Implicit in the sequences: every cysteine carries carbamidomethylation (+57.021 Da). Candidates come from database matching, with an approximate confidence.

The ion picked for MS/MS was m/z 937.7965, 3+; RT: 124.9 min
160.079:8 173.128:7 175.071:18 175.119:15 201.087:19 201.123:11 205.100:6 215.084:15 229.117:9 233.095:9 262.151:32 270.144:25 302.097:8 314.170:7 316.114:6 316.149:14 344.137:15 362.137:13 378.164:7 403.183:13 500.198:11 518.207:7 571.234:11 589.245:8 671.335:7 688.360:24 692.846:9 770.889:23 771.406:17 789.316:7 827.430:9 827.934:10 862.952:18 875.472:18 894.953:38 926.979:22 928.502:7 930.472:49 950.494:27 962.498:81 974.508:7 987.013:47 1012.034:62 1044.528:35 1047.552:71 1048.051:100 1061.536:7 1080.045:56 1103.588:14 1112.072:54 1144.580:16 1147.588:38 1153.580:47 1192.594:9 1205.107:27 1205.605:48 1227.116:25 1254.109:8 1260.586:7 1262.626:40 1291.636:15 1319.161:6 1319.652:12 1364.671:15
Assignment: SSLDDAEAVAQALGVRYDYVPISESR (near certain, 99%)
Theoretical neutral mass: 2810.3723 Da
Share of listed intensity explained: 63%
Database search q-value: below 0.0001
Protein match: Glutamine-dependent NAD(+) synthetase (nadE, Q5LWB6)
Protein's organism: Ruegeria pomeroyi
Neutral mass: 2810.368 Da
Order not fixed by the main ion series: G14-V15, R16-D18, Y19-V20, P21-E24
Explained peaks: internal-SL-CO = 173.128; b2 = 175.071; y1 = 175.119; internal-AE = 201.087; internal-SL = 201.123; internal-LD = 229.117; y2 = 262.151; b3-H2O = 270.144; internal-DDA = 302.097; internal-DAE = 316.114; internal-SLD = 316.149; internal-DYV = 378.164; b4 = 403.183; b5-H2O = 500.198; b5 = 518.207; b6-H2O = 571.234; b6 = 589.245; y6-NH3 = 671.335; y6 = 688.360; y11^2 = 692.846; y13^2 = 770.889; y14^2 = 827.430; y14^2 13C = 827.934; y15^2 = 862.952; y16^2 = 926.979; y8 = 950.494; y17^2 = 962.498; y18^2 = 1012.034; y19^2 = 1047.552; y19^2 13C = 1048.051; y20^2 = 1112.072; y21^2 = 1147.588; y22^2 = 1205.107; y22^2 13C = 1205.605; y23-NH3^2 = 1254.109; y23^2 = 1262.626

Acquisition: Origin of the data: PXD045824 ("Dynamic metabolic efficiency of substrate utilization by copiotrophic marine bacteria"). Species in the dataset: Alteromonas macleodii and Ruegeria pomeroyi DSS-3. Experimental condition: strain: DSS-3; material: cells; medium: glucose + acetate. The peptides result from digestion with trypsin. These spectra were measured on Orbitrap Fusion.